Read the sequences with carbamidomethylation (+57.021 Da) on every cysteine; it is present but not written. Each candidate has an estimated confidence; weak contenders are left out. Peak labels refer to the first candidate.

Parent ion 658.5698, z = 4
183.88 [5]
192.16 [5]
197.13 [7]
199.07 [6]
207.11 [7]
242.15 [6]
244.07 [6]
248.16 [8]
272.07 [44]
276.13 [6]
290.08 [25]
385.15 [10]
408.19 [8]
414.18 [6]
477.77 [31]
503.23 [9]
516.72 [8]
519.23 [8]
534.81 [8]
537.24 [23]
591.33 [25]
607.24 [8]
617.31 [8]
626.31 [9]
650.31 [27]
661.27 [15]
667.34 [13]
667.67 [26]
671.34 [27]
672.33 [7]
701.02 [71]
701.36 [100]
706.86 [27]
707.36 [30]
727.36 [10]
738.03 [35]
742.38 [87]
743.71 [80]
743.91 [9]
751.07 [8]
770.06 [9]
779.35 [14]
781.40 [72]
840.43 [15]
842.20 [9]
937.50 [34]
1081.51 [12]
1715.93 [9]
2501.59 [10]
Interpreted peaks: 242.15 internal LQ | 272.07 b2-H2O | 290.08 b2 | 385.15 b3-H2O | 477.77 y8^2+ | 503.23 internal CLQT | 591.33 y10^2+ | 626.31 y21^4+ | 667.34 y17^3+ | 667.67 y17^3+ isotope | 671.34 y11^2+ | 701.02 y18^3+ | 701.36 y18^3+ isotope | 706.86 y12^2+ | 707.36 y12^2+ isotope | 727.36 y6-NH3 | 742.38 y13^2+ | 743.71 y19^3+ | 781.40 y20^3+ | 937.50 y8-NH3
Proposed sequence: ECLQTCRTVAACNLPIVRGPCR - very likely
Monoisotopic mass: 2630.2662 Da; Precursor mass error: -6.1 ppm; Share of listed intensity explained: 71%; Cleavages seen: 10 of 21; Organism: Homo sapiens; Precursor neutral mass: 2630.250 Da

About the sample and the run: The biological material was derived from Homo sapiens. Sample details: material: urine; method: MStern blot, Q Exactive, 75 min gradient, DDA. Digestion enzyme: trypsin. Fragmentation = HCD.